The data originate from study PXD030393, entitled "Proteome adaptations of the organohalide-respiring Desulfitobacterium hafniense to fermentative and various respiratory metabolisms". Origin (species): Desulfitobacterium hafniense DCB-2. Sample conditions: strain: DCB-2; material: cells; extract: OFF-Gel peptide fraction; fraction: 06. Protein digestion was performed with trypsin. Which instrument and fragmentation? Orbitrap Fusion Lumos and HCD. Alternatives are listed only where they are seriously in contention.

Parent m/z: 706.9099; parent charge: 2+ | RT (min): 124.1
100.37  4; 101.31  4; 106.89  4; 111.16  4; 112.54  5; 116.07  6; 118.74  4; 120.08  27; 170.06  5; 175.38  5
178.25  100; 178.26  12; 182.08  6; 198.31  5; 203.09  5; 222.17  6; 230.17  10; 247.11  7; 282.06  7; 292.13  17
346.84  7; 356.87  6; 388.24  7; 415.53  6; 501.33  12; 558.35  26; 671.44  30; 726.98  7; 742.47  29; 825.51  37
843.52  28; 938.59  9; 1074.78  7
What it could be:
1. [TMT6plex]-SAIGLATIFQY - 99%
Modifications: a TMT 6/10/11-plex tag on the N-terminus
Precursor mass error: +9.8 ppm
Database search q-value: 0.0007
From protein: Polyprenyl synthetase (Dhaf_3364, B8G2N2)
Species: Desulfitobacterium hafniense
Ion assignments:
120.08 → F immonium
182.08 → y1
230.17 → cleaved tag
292.13 → y2-H2O
388.24 → b2
501.33 → b3
558.35 → b4
671.44 → b5
742.47 → b6
825.51 → b7-H2O
843.52 → b7
938.59 → b8-H2O